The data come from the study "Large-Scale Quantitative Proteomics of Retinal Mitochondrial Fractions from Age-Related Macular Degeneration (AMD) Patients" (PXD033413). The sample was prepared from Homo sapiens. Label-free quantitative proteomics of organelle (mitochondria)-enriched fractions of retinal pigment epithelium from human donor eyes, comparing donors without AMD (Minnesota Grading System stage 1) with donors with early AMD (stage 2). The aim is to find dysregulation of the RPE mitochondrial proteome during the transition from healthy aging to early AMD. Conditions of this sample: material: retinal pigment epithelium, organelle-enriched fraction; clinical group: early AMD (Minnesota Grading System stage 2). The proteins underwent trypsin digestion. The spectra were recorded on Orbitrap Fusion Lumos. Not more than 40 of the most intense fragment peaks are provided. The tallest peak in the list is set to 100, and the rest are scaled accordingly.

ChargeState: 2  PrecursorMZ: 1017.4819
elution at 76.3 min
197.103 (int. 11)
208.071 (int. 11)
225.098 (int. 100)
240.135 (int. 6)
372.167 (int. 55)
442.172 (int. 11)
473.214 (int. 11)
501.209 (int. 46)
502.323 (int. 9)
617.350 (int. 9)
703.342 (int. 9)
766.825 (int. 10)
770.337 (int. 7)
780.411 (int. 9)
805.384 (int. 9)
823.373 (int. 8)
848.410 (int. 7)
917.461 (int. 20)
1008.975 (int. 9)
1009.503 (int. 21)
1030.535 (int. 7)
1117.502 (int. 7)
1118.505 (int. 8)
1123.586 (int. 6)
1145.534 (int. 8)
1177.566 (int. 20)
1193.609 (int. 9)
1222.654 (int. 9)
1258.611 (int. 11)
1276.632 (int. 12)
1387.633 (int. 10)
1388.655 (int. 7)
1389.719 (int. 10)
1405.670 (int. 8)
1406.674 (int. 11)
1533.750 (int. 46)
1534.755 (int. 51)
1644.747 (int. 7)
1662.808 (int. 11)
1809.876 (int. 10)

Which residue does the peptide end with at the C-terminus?
That is lysine (K).

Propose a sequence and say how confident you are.
SHFEPNEYIHYDLLEK
Match probability: 99%

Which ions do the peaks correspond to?
225.098 = b2, 372.167 = b3, 1534.755 = y12 isotope, 1533.750 = y12, 501.209 = b4, 917.461 = y7, 197.103 = a2, 473.214 = a4, 1662.808 = y13, 766.825 = b12++, 1809.876 = y14, 502.323 = y4, 617.350 = y5, 780.411 = y6, 1008.975 = parent-NH3++, 1193.609 = y9, 1118.505 = b9 isotope, 823.373 = b13++, 1117.502 = b9

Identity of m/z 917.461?
m/z: 917.461 | Ion: y7 | Description: the last 7 residues (HYDLLEK), charge 1+

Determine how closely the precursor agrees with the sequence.
Error in ppm: -1.9 (calculated m/z 1017.4838).